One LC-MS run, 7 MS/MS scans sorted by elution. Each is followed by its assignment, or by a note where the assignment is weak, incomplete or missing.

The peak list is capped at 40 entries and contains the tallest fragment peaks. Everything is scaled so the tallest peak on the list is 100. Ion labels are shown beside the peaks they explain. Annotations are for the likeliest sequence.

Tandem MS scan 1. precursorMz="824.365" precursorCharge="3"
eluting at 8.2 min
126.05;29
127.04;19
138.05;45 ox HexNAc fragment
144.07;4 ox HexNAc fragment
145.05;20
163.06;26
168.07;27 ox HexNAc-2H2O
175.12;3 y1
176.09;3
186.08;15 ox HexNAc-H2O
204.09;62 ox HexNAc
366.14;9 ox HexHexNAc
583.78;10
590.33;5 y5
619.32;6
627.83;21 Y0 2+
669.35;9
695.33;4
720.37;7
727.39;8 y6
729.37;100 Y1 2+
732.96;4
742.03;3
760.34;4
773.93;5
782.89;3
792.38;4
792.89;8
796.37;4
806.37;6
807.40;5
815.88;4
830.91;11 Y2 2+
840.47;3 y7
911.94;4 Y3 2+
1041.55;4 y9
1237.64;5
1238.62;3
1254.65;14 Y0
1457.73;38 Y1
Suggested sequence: VN[Glycan:HexNAc2Hex5]NSLHSQISR (probable, 90%)

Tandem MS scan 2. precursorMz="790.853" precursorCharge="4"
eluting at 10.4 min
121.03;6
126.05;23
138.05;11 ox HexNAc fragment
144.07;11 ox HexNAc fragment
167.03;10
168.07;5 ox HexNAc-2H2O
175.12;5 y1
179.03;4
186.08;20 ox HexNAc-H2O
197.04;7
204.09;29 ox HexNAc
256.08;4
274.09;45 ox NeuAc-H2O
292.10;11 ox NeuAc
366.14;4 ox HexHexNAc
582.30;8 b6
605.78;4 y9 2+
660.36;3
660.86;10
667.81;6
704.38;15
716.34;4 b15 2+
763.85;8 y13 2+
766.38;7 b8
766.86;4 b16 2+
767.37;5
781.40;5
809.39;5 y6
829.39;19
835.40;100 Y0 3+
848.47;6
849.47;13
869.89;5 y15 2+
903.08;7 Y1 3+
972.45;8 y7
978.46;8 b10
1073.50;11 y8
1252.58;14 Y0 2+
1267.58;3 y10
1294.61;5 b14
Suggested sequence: RPGAAEPSPDGTTGHTYNQYTQR plus O-linked sugar of composition HexNAc1Hex1NeuAc1 (+656.228 Da), site not determined (probable, 90%)

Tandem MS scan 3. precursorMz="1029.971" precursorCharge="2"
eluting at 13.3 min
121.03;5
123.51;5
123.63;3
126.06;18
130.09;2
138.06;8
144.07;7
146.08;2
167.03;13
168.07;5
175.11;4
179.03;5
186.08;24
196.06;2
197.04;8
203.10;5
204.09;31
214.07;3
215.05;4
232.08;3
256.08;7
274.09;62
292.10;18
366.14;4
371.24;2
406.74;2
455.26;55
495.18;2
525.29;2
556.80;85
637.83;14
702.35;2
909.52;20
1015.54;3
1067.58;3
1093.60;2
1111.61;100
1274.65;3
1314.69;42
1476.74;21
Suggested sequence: no peptide assigned

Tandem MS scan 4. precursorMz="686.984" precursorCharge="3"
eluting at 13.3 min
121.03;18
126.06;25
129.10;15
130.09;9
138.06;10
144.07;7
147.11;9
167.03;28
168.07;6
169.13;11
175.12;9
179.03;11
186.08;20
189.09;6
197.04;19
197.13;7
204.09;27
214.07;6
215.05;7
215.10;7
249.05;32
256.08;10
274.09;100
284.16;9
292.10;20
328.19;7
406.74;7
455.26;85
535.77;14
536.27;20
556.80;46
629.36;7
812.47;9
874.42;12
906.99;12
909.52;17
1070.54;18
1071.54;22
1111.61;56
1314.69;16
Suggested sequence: unknown

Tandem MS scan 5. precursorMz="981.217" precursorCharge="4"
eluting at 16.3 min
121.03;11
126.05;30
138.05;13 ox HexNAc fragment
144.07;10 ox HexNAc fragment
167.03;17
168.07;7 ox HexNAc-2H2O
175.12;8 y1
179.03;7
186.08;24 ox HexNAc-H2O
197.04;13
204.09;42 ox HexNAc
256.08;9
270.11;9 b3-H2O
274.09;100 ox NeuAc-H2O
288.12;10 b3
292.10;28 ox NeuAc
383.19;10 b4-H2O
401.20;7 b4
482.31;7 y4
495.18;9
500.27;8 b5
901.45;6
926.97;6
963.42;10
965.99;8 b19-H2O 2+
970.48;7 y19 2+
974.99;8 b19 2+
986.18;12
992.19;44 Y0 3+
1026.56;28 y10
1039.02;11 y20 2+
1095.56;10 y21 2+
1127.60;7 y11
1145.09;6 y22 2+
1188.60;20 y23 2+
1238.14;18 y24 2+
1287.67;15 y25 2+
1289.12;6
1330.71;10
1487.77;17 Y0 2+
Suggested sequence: EASIVVSVLHSPHSGPSYTPATSSTPPIR plus O-linked sugar of composition HexNAc1Hex1NeuAc2 (+947.323 Da), site not determined (probable, 90%)

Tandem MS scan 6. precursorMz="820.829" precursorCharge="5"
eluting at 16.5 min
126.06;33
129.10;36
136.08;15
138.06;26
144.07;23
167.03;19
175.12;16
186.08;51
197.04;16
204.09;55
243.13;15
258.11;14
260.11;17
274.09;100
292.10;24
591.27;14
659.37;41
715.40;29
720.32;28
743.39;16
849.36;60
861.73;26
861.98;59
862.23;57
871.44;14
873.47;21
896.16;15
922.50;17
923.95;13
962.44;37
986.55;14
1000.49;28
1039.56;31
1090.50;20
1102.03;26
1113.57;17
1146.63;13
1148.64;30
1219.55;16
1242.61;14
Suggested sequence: no peptide assigned

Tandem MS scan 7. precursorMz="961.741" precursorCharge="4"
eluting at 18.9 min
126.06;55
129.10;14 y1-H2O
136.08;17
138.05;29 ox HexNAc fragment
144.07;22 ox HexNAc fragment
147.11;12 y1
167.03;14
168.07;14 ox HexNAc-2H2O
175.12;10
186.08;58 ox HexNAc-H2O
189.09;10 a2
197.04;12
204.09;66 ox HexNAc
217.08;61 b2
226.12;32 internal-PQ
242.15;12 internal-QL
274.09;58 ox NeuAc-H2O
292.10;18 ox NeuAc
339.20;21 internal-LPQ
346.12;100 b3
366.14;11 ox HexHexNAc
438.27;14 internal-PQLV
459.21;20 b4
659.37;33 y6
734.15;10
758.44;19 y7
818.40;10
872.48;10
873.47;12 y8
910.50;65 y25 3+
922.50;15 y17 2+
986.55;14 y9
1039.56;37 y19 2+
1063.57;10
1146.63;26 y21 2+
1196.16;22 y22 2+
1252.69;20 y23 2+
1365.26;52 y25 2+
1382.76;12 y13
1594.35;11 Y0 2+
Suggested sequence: TDELPQLVTLPHPNLHGPEILDVPSTVQK + O-linked sugar of composition HexNAc1Hex1NeuAc1 (+656.228 Da) (site open) (probable, 90%)

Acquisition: Sample conditions: strain: H9c2. Digestion was done with trypsin. Peptide fragmentation: HCD.